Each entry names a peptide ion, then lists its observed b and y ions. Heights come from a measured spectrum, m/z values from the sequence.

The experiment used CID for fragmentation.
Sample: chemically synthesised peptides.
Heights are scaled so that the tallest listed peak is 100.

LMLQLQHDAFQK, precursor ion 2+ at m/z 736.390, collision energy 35
245.132  5 <b2>
275.171  2 <y2>
358.216  8 <b3>
373.185  4 <y6^2>
422.240  4 <y3>
437.214  1 <y7^2>
486.274  7 <b4>
490.255  2 <b8^2>
493.277  13 <y4>
525.774  3 <b9^2>
557.786  9 <y9^2>
599.308  11 <b10^2>
599.359  11 <b5>
608.304  15 <y5>
614.328  36 <y10^2>
663.337  9 <b11^2>
727.417  100 <b6>
745.363  7 <y6>
864.476  8 <b7>
873.421  10 <y7>
979.503  13 <b8>
986.505  19 <y8>
1050.540  15 <b9>
1114.564  8 <y9>
1197.609  16 <b10>
1227.648  7 <y10>
1325.667  15 <b11>

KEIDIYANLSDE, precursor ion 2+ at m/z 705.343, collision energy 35
258.145  2 <b2>
263.087  12 <y2>
350.119  16 <y3>
371.229  7 <b3>
417.224  1 <b7^2>
463.203  14 <y4>
474.245  1 <b8^2>
486.256  8 <b4>
530.787  10 <b9^2>
574.303  6 <b10^2>
577.246  24 <y5>
599.340  100 <b5>
631.817  31 <b11^2>
648.284  34 <y6>
762.403  48 <b6>
811.347  86 <y7>
833.440  38 <b7>
924.431  7 <y8>
947.483  27 <b8>
1039.458  8 <y9>
1060.567  54 <b9>
1147.599  31 <b10>
1152.542  2 <y10>
1262.626  12 <b11>
1281.584  1 <y11>

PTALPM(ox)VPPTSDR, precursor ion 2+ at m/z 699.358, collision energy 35
199.108  1 <b2>
270.145  11 <b3>
290.146  1 <y2>
336.669  1 <y6^2>
377.178  1 <y3>
383.229  23 <b4>
386.203  1 <y7^2>
459.721  1 <y8^2>
478.226  1 <y4>
480.282  1 <b5>
508.247  29 <y9^2>
564.790  4 <y10^2>
575.278  2 <y5>
600.308  2 <y11^2>
627.317  2 <b6>
650.832  1 <y12^2>
672.331  41 <y6>
726.385  20 <b7>
771.400  4 <y7>
823.438  1 <b8>
918.435  3 <y8>
920.491  1 <b9>
1015.488  100 <y9>
1021.539  2 <b10>
1108.571  1 <b11>
1128.572  5 <y10>
1199.609  3 <y11>
1223.598  3 <b12>
1300.657  1 <y12>